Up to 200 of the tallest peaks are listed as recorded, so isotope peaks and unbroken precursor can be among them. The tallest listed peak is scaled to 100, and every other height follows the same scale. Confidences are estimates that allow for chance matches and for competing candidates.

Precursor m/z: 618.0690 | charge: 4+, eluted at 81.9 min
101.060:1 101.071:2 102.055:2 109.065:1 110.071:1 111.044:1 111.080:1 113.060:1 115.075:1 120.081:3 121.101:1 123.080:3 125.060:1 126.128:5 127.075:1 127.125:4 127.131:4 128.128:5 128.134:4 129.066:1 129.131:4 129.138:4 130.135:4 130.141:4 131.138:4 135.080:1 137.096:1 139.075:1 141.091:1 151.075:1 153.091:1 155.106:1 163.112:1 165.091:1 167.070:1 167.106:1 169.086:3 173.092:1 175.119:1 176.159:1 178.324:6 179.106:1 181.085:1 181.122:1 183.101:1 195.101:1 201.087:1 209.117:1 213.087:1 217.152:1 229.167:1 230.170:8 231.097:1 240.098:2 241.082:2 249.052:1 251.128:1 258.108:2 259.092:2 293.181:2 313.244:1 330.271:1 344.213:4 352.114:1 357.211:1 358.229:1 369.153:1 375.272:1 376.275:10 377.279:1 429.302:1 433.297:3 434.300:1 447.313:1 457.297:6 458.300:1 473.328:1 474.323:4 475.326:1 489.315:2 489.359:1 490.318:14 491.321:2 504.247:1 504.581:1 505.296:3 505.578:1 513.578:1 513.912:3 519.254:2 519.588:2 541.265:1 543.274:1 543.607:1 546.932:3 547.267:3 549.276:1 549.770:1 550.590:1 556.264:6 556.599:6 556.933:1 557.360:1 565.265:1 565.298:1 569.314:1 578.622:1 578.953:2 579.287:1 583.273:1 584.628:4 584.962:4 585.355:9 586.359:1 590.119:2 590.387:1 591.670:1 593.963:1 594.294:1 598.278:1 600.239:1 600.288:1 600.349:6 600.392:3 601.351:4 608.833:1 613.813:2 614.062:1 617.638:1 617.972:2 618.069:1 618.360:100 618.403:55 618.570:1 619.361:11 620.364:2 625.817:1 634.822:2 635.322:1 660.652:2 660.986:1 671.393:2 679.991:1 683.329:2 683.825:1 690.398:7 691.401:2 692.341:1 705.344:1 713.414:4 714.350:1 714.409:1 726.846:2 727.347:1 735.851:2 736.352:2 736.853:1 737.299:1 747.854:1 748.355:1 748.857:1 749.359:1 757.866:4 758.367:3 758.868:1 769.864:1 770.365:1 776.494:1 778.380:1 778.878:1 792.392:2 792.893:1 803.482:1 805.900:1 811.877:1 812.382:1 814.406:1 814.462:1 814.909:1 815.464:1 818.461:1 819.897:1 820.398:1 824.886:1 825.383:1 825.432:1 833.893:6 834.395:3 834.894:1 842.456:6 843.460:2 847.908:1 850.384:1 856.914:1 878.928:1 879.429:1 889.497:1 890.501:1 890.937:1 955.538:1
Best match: [+229.1629]-NLQQEISDLTEQIAEGGK[+229.1629] with a calcium ion in place of two protons (+37.947 Da) (unlocalised)
Chance of being right: 0.90
Close rivals: none
Measured neutral mass: 2468.247 Da
Peak annotations: 101.071: Q immonium, 102.055: E immonium, 126.128: reporter ion, 127.125: reporter ion, 127.131: reporter ion, 128.128: reporter ion, 128.134: reporter ion, 129.131: reporter ion, 129.138: reporter ion, 130.135: reporter ion, 130.141: reporter ion, 131.138: reporter ion, 217.152: y2(2+), 230.170: cleaved tag, 240.098: internal-AEG-H2O, 258.108: internal-AEG, 344.213: b1, 376.275: y1, 377.279: y1 isotope, 429.302: a2, 433.297: y2, 434.300: y2 isotope, 457.297: b2, 458.300: b2 isotope, 490.318: y3, 491.321: y3 isotope, 549.770: y8(2+), 557.360: a3, 585.355: b3, 586.359: b3 isotope, 600.288: y9(2+), 601.351: y4-H2O, 613.813: prec-NH3(4+), 614.062: prec-NH3(4+) isotope, 618.069: prec(4+), 690.398: y5, 691.401: y5 isotope, 705.344: y11-H2O(2+), 713.414: b4, 714.350: y11(2+), 757.866: y12(2+), 758.367: y12(2+) isotope, 758.868: y12(2+) 2nd isotope, 803.482: y6, 805.900: y13-NH3(2+), 814.406: y13(2+), 814.462: a5, 814.909: y13(2+) isotope, 815.464: a5 isotope, 825.432: b5-NH3, 842.456: b5, 843.460: b5 isotope, 878.928: y14(2+), 879.429: y14(2+) isotope, 955.538: b6

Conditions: Source species: Mus musculus. Sample conditions: strain: C57BL/6J; material: quadriceps muscle; extract: TiO2 phosphopeptide enrichment (acetyl-lysine flow-through); sex: female; mixed groups: young, aged, aged + Corylin, pooled reference. The digestion used trypsin. Acquisition was done on Orbitrap Fusion Lumos.